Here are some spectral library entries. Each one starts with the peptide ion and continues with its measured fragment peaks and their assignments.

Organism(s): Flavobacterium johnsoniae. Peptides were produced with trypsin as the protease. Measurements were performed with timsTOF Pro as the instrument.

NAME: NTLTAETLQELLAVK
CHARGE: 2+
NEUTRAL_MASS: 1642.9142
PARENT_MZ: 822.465
- 216.10,209 [b2]
- 311.17,441 [b3-H2O]
- 317.21,187
- 317.22,158 [y3]
- 329.17,154
- 329.18,187 [b3]
- 394.24,152
- 412.22,361 [b4-H2O]
- 430.23,402 [b4]
- 430.30,326 [y4]
- 431.22,158
- 431.73,180
- 466.23,220
- 473.27,220
- 483.26,185 [b5-H2O]
- 501.27,232 [b5]
- 599.30,146
- 612.30,394 [b6-H2O]
- 626.34,215
- 630.30,531 [b6]
- 649.37,160 [y12-H2O++]
- 667.39,146
- 672.44,195 [y6]
- 698.41,277
- 706.40,224 [y13-NH3++]
- 713.34,170 [b7-H2O]
- 715.42,332
- 800.49,334 [y7]
- 804.54,164
- 813.46,279 [prec-H2O++]
- 891.47,183
- 913.57,529 [y8]
- 922.51,170
- 952.97,146
- 1014.62,388 [y9]
- 1143.66,613 [y10]
- 1143.68,564
- 1214.70,701 [y11]
- 1315.74,999 [y12]
- 1625.91,693
END
Estimated probability: 99%